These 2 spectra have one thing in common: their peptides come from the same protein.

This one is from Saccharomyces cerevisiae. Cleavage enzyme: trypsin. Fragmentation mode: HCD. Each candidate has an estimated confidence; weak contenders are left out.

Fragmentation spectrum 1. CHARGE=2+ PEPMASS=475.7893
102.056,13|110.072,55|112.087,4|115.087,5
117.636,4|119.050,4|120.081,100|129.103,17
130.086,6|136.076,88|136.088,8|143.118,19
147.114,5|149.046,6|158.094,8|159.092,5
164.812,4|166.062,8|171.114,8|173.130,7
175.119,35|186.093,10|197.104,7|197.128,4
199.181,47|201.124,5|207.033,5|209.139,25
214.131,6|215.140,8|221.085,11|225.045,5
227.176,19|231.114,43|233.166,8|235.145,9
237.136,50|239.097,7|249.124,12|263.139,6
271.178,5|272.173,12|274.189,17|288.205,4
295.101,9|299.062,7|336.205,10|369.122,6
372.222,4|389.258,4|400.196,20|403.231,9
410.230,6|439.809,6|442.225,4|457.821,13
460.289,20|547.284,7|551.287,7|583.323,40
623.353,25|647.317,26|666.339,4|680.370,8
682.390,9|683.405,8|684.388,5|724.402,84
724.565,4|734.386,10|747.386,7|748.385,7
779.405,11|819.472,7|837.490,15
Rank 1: LLTYATLR - very high, 99%
Explained peaks: 136.076 Imm-Y, 724.402 y6+, 199.181 a2+, 175.119 y1+, 623.353 y5+, 460.289 y4+, 227.176 b2+, 837.490 y7+, 158.094 y1-NH3+, 819.472 y7-H2O+, 271.178 y2-NH3+, 288.205 y2+, 372.222 y3-NH3+, 112.087 Imm-R-NH3

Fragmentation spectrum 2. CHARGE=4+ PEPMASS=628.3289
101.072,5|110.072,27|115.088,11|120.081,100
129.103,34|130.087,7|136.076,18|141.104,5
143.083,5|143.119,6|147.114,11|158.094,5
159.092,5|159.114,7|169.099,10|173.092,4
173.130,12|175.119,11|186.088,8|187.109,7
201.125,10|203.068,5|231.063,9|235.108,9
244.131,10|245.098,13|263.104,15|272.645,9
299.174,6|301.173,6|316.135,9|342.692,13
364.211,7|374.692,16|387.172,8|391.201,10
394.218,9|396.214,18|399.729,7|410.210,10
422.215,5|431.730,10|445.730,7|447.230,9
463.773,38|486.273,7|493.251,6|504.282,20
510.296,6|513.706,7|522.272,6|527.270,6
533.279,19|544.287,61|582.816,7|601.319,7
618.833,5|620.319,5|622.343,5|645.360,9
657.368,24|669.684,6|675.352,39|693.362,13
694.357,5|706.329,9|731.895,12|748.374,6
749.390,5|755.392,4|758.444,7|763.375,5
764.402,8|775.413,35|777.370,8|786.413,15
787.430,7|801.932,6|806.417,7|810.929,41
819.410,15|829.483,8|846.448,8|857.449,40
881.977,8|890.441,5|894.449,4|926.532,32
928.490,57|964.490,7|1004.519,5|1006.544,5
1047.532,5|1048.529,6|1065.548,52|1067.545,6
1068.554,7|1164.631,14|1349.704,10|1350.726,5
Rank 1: FDKIPM[Oxidation]AAASIGQVHAAELPSGQR - very high, 99%
Explained peaks: 120.081 Imm-F, 544.287 y5+, 928.490 y9+, 1065.548 y10+, 810.929 y16++, 857.449 y8+, 675.352 y13++, 775.413 y15++, 110.072 Imm-H, 657.368 y6+, 504.282 b4+, 533.279 y10++, 374.692 b6++, 263.104 b2+, 786.413 y7+, 819.410 b7+, 1164.631 y11+, 245.098 b2-H2O+, 173.130 internal SI-CO, 731.895 y14++, 175.119 y1+, 115.088 internal AA-CO, 201.125 internal SI, 410.210 b7++, 1349.704 y13+, 244.131 b4-NH3++, 391.201 b3+, 272.645 y5++, 235.108 a2+, 447.230 y4+, 316.135 internal PM[Oxidation]A, 387.172 internal PM[Oxidation]AA, 846.448 y17++, 186.088 internal GQ, 881.977 y18++, 582.816 y11++, 486.273 b4-H2O+, 445.730 b8++, 748.374 b6+, 669.684 y20+++, 301.173 b5++, 1067.545 b21-NH3++, 299.174 internal IGQ, 527.270 y5-NH3+, 801.932 y16-H2O++, 1048.529 b10+, 101.072 Imm-Q, 143.083 internal AA, 890.441 b8+, 1047.532 y10-H2O+, 158.094 y1-NH3+, 422.215 internal GQVH

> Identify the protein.
Atypical kinase COQ8, mitochondrial (COQ8, P27697).

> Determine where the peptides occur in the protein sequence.
FDKIPMAAASIGQVHAAELPSGQR (189-212), LLTYATLR (383-390).

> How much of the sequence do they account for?
Of 501 residues, they cover 32 (6%).